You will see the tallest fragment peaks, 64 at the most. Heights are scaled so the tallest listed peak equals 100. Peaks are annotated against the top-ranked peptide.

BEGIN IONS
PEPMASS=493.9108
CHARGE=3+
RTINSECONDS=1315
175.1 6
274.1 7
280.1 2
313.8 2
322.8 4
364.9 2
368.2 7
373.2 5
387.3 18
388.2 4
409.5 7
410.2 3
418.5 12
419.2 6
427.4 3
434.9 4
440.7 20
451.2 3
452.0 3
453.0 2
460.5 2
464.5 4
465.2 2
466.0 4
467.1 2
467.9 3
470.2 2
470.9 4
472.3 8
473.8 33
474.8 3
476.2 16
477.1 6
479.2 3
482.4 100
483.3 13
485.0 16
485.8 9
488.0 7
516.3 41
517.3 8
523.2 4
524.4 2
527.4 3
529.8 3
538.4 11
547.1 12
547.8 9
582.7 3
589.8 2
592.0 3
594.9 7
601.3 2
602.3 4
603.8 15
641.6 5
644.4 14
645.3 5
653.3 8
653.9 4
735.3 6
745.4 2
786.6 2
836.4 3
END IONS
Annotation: 175.1 y1 +R, 274.1 y2 +V, 387.3 y3 +L, 516.3 y4 +E, 644.4 y5 +Q, 745.4 y6 +T, 280.1 b3 +AAH, 523.2 b6 +EGG, 735.3 b8 +PD, 368.2 b8++, 836.4 b9 +T, 418.5 b9++, 482.4 b10++ +Q, 547.1 b11++ +E, 603.8 b12++ +L, 653.3 b13++ +V, 473.8 b10-H2O++, 538.4 b11-H2O++, 388.2 y3 13C, 517.3 y4 13C, 645.3 y5 13C
Possible sequences:
#1 AAHEGGPDTQELVR 0.99
Modified residues: none; Elemental formula: C61H98N20O23; Calculated monoisotopic mass: 1478.7114 Da; Precursor mass error: -0.5 ppm; Matched intensity: 59%; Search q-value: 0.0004

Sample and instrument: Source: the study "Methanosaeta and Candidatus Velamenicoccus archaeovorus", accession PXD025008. Conditions of this sample: run type: fraction series; organism: Methanosaeta and Candidatus Velamenicoccus archaeovorus (enrichment culture); material: cells; medium: methanogenic medium with limonene as carbon source; fraction: gel slice 01. Protein digestion was performed with trypsin. MS instrument: LTQ Orbitrap Velos | fragmentation: CID. Low-resolution MS/MS; allow 0.5 m/z on fragment masses.